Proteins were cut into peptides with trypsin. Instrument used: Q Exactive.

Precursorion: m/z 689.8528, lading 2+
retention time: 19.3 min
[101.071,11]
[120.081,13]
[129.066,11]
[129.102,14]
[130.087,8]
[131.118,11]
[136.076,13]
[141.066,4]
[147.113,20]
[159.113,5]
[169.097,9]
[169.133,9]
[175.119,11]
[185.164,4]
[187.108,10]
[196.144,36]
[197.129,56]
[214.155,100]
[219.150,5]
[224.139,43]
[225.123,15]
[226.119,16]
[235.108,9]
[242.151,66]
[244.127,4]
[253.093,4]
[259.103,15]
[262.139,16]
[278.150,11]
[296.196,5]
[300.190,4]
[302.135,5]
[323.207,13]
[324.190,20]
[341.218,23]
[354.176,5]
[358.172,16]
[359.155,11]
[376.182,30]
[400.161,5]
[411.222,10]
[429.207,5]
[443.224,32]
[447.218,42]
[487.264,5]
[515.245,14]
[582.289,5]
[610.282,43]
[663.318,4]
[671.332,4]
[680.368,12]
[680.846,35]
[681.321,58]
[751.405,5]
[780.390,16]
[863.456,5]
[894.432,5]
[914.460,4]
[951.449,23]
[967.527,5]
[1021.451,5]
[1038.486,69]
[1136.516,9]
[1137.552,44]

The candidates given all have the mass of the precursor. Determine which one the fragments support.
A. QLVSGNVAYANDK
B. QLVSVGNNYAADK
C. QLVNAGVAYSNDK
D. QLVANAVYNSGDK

Choice A, QLVSGNVAYANDK. How many b and y ions match? 13 for A, 8 for B, 7 for C and 6 for D.

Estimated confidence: 99%
Interpreted peaks:
a2	214.155
y10	1038.486
b2	242.151
y6	681.321
y11	1137.552
y5	610.282
b2-H2O	224.139
y4	447.218
p-H2O 2+	680.846
y3	376.182
y9	951.449
b3	341.218
b3-NH3	324.190
y1	147.113
y7	780.390
y3-H2O	358.172
y2	262.139
b2-NH3	225.123
int SGN	259.103
y1-H2O	129.102
b3-H2O	323.207
immonium Y	136.076
b7-H2O	680.368
y3-NH3	359.155
a1	101.071
int VS	187.108
b4-NH3	411.222
int AY	235.108
int VS-H2O	169.097
y1-NH3	130.087
y8	894.432
b6-NH3	582.289
b8-H2O	751.405
int VS-CO	159.113
y4-H2O	429.207
y10-NH3	1021.451
y2-H2O	244.127
int LVS	300.190